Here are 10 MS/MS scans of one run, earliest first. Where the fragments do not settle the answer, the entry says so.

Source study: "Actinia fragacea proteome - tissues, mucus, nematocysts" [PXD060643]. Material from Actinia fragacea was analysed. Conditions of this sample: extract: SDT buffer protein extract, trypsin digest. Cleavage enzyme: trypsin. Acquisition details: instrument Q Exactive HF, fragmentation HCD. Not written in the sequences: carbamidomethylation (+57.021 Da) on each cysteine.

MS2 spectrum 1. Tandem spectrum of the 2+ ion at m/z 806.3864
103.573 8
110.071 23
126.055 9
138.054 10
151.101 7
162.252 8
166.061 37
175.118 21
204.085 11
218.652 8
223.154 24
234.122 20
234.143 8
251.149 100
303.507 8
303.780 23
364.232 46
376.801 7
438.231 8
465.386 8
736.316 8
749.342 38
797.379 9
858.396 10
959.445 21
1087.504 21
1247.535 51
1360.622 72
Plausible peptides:
- IHLCQTSESSHGVR at M+1 [99%]
Peak identities: 175.118 = y1; 858.396 = y8; 959.445 = y9; 1087.504 = y10; 1247.535 = y11; 1360.622 = y12; 749.342 = y13^2; 251.149 = b2; 364.232 = b3; 223.154 = a2; 797.379 = p-17^2; 110.071 = immonium H

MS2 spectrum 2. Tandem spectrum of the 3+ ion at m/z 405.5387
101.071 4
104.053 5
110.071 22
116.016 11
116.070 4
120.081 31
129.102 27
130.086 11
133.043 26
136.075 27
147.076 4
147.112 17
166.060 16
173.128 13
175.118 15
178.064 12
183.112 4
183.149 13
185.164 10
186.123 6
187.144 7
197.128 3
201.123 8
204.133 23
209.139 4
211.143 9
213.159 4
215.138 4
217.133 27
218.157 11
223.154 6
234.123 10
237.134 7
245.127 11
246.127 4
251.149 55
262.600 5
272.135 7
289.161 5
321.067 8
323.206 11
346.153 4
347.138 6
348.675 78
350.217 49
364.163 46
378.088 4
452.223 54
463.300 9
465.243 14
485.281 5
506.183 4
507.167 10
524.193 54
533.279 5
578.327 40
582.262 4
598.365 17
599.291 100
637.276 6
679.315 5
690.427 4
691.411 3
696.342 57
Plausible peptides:
- IHVLDLCCGK [99%]
Peak identities: 147.112 = y1; 204.133 = y2; 364.163 = y3; 524.193 = y4; 262.600 = y4^2; 637.276 = y5; 251.149 = b2; 350.217 = b3; 463.300 = b4; 578.327 = b5; 691.411 = b6; 129.102 = y1-18; 130.086 = y1-17; 186.123 = y2-18; 346.153 = y3-18; 347.138 = y3-17; 506.183 = y4-18; 507.167 = y4-17; 223.154 = a2; 378.088 = int CCG; 465.243 = int HVLD; 110.071 = immonium H; 133.043 = immonium C(cam)

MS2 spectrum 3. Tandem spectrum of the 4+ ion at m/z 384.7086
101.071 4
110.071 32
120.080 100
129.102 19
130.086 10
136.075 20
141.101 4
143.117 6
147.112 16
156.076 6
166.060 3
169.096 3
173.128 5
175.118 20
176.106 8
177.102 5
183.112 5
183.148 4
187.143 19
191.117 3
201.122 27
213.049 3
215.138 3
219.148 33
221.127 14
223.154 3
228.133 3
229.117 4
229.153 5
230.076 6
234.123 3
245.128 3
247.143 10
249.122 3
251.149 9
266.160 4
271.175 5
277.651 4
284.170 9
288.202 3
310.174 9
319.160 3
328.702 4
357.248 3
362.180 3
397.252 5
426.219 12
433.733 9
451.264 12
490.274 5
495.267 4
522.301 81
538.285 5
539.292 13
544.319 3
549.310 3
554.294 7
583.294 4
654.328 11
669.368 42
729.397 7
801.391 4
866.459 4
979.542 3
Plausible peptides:
- INDNVLHNAFLHK at M+1 [98%]
Peak identities: 147.112 = y1; 284.170 = y2; 397.252 = y3; 544.319 = y4; 729.397 = y6; 866.459 = y7; 433.733 = y7^2; 979.542 = y8; 490.274 = y8^2; 228.133 = b2; 129.102 = y1-18; 130.086 = y1-17; 266.160 = y2-18; 110.071 = immonium H; 120.080 = immonium F

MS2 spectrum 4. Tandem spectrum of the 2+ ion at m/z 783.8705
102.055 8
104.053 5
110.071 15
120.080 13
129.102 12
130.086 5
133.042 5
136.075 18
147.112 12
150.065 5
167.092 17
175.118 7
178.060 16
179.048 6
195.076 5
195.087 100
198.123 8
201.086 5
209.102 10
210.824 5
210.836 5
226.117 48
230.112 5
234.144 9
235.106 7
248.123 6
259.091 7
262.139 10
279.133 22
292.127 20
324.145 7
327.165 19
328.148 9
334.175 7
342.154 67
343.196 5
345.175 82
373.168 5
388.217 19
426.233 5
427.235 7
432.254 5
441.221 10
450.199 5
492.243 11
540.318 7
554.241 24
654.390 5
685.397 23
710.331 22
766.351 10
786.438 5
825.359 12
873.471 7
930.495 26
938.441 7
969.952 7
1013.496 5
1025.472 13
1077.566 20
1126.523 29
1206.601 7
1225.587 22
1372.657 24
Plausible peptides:
- GHFVTSIDGVYEDK [99%]
Peak identities: 147.112 = y1; 262.139 = y2; 554.241 = y4; 710.331 = y6; 825.359 = y7; 938.441 = y8; 1025.472 = y9; 1126.523 = y10; 1225.587 = y11; 1372.657 = y12; 195.087 = b2; 342.154 = b3; 441.221 = b4; 1013.496 = b10; 129.102 = y1-18; 130.086 = y1-17; 373.168 = y3-18; 324.145 = b3-18; 167.092 = a2; 102.055 = immonium E; 110.071 = immonium H; 120.080 = immonium F; 136.075 = immonium Y

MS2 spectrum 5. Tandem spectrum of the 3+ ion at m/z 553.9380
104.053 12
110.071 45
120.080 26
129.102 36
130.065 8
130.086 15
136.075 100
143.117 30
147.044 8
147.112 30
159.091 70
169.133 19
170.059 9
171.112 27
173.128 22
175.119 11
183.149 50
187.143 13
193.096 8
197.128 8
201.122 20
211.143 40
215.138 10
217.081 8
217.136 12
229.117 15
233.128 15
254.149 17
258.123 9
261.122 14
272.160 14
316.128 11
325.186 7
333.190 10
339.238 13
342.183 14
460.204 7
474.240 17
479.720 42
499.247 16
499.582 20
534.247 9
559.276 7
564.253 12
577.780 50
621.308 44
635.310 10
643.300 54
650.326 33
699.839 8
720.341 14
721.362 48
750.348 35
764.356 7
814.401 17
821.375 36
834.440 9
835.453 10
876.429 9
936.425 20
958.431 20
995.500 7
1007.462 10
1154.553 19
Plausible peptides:
- YPIMPVHGEGSASWK at M+1 [99%]
Peak identities: 147.112 = y1; 333.190 = y2; 635.310 = y6; 764.356 = y7; 821.375 = y8; 958.431 = y9; 479.720 = y9^2; 1154.553 = y11; 577.780 = y11^2; 643.300 = y12^2; 699.839 = y13^2; 499.247 = y14^3; 261.122 = b2; 129.102 = y1-18; 130.086 = y1-17; 233.128 = a2; 169.133 = int PV-28; 183.149 = int PI-28; 197.128 = int PV; 211.143 = int PI; 342.183 = int PIM; 104.053 = immonium M; 110.071 = immonium H; 136.075 = immonium Y; 159.091 = immonium W; 499.582 = y14^3+i

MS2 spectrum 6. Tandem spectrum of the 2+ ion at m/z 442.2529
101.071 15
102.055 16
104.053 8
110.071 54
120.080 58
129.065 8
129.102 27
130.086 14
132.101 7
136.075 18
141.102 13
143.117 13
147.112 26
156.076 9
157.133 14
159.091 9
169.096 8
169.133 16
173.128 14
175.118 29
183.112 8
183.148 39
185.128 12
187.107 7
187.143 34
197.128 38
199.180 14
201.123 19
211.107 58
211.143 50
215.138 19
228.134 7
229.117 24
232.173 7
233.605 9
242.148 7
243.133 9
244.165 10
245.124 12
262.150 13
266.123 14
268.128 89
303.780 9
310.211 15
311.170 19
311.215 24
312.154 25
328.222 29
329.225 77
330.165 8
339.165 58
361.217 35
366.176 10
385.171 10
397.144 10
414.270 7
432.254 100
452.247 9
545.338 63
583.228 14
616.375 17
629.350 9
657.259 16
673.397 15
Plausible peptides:
- IN[Ammonia-loss]GALAVSR [75%]
Peak identities: 175.118 = y1; 262.150 = y2; 361.217 = y3; 432.254 = y4; 545.338 = y5; 616.375 = y6; 673.397 = y7; 211.107 = b2; 268.128 = b3; 339.165 = b4; 452.247 = b5; 245.124 = y2-17; 183.112 = a2; 311.170 = a4; 242.148 = int GAL

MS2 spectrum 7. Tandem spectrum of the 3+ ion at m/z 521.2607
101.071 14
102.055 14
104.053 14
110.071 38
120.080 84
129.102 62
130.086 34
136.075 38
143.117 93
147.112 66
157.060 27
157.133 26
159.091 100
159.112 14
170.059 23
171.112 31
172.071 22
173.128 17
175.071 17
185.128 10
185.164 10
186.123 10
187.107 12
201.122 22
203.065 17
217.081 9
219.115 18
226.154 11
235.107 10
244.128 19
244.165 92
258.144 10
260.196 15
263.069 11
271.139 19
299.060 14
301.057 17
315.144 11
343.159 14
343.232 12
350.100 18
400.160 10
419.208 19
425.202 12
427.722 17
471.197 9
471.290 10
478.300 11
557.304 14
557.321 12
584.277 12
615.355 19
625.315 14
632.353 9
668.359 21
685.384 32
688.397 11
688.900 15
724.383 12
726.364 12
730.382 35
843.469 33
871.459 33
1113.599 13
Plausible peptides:
- SDM[Oxidation]VGNVIDHFALK [99%]
Peak identities: 147.112 = y1; 260.196 = y2; 478.300 = y4; 615.355 = y5; 730.382 = y6; 843.469 = y7; 1113.599 = y10; 557.304 = y10^2; 203.065 = b2; 350.100 = b3; 129.102 = y1-18; 130.086 = y1-17; 175.071 = a2; 271.139 = int VGN; 400.160 = int DHF; 471.197 = int DHFA; 104.053 = immonium M; 110.071 = immonium H; 120.080 = immonium F

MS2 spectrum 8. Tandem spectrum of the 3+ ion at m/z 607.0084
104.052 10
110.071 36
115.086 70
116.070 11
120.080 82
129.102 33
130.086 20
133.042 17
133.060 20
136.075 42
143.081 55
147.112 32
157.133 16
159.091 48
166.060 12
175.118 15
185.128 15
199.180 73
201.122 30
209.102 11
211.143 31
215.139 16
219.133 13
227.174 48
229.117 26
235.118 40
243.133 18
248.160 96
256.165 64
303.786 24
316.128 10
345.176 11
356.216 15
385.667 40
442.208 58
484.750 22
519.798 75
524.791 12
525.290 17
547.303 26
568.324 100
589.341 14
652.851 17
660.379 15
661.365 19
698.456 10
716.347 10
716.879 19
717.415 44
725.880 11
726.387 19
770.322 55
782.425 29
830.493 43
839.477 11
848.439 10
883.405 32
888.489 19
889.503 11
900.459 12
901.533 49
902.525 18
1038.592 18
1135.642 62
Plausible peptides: none found

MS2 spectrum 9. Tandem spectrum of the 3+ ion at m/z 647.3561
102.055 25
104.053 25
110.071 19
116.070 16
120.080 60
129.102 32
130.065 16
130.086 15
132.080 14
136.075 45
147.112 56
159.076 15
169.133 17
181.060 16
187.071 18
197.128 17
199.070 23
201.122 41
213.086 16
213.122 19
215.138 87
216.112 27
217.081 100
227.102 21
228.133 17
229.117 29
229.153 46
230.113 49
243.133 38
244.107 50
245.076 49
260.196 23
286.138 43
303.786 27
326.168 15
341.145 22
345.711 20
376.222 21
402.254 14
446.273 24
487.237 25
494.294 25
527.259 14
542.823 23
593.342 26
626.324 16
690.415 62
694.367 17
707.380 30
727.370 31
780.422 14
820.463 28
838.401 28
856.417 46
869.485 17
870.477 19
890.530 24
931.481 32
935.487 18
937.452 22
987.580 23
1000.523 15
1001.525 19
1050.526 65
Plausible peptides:
- EFIHVTEPPSLPVFSLK [99%]
Peak identities: 147.112 = y1; 260.196 = y2; 494.294 = y4; 690.415 = y6; 345.711 = y6^2; 402.254 = y7^2; 890.530 = y8; 987.580 = y9; 542.823 = y10^2; 527.259 = b4; 626.324 = b5; 727.370 = b6; 856.417 = b7; 1050.526 = b9; 129.102 = y1-18; 130.086 = y1-17; 838.401 = b7-18; 102.055 = a1; 110.071 = immonium H; 120.080 = immonium F

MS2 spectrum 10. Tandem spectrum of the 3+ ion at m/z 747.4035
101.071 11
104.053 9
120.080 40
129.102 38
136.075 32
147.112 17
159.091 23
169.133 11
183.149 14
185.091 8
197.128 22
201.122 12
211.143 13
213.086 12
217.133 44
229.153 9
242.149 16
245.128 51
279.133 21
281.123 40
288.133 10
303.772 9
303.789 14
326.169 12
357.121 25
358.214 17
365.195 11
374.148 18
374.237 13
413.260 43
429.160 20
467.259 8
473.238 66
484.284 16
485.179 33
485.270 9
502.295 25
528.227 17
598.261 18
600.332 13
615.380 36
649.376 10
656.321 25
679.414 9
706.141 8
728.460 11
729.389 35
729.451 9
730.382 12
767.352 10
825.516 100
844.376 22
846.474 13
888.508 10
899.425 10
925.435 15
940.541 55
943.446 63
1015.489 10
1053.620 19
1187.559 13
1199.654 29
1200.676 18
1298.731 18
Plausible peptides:
- WTKPSEDVPFLDPIIQQVK [99%]
Peak identities: 147.112 = y1; 374.237 = y3; 502.295 = y4; 615.380 = y5; 728.460 = y6; 825.516 = y7; 413.260 = y7^2; 940.541 = y8; 1053.620 = y9; 1200.676 = y10; 649.376 = y11^2; 288.133 = b2; 844.376 = b7; 943.446 = b8; 1187.559 = b10; 129.102 = y1-18; 229.153 = y2-17; 484.284 = y4-18; 485.270 = y4-17; 925.435 = b8-18; 326.169 = int LDP; 429.160 = int PSED; 473.238 = int PFLD; 528.227 = int PSEDV; 679.414 = int PIIQQV; 101.071 = immonium Q; 120.080 = immonium F; 159.091 = immonium W